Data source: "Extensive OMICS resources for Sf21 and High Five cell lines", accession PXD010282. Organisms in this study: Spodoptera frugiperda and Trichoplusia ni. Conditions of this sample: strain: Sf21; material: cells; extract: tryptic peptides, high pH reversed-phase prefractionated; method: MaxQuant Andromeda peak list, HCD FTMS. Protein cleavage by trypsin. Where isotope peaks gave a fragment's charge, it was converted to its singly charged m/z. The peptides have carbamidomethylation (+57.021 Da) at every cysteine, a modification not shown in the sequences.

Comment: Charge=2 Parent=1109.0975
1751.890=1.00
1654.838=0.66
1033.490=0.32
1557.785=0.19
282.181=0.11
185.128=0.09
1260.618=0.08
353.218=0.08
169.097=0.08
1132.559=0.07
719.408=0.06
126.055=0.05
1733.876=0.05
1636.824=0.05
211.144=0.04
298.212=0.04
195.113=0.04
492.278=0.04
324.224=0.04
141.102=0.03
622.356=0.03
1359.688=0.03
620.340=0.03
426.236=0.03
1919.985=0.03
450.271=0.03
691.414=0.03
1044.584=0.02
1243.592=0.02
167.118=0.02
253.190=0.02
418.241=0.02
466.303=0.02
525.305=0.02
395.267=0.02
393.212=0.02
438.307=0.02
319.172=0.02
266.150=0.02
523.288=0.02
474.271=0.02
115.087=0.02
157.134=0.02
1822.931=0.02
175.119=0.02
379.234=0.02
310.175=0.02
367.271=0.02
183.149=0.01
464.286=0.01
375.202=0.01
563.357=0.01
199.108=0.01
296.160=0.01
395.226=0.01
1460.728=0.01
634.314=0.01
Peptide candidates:
* LALPAPPPTVQVPNTSSEVSGR (confidence 99%)
Modifications: none
Chemical formula: C97H161N27O32
Monoisotopic mass: 2216.1801 Da
Error: +0.2 ppm
Matched intensity: 91%
Protein match: Myeloid leukemia factor isoform X1 (LOC118271750, A0A9R0D7X2)
Protein positions: 208-229
Organism: Spodoptera frugiperda
Fragment assignments: {"175.119": "y1", "319.172": "y3", "418.241": "y4", "634.314": "y6", "1033.490": "y10", "1132.559": "y11", "1260.618": "y12", "1359.688": "y13", "1460.728": "y14", "1557.785": "y15", "1654.838": "y16", "1751.890": "y17", "1822.931": "y18", "1919.985": "y19", "185.128": "b2", "298.212": "b3", "395.267": "b4", "466.303": "b5", "563.357": "b6", "1243.592": "y12-NH3", "1636.824": "y16-H2O", "1733.876": "y17-H2O", "167.118": "b2-H2O", "157.134": "a2", "367.271": "a4", "438.307": "a5", "141.102": "PA-CO internal", "169.097": "PA internal", "183.149": "LP-CO internal", "195.113": "PP internal", "199.108": "PT internal", "211.144": "LP internal", "266.150": "PAP internal", "282.181": "ALP internal", "296.160": "PPT internal", "353.218": "ALPA internal", "379.234": "LPAP internal", "393.212": "PPPT internal", "395.226": "PPTV internal", "426.236": "PTVQ internal", "492.278": "PPPTV internal", "523.288": "PPTVQ internal", "525.305": "PTVQV internal", "620.340": "PPPTVQ internal", "622.356": "PPTVQV internal"}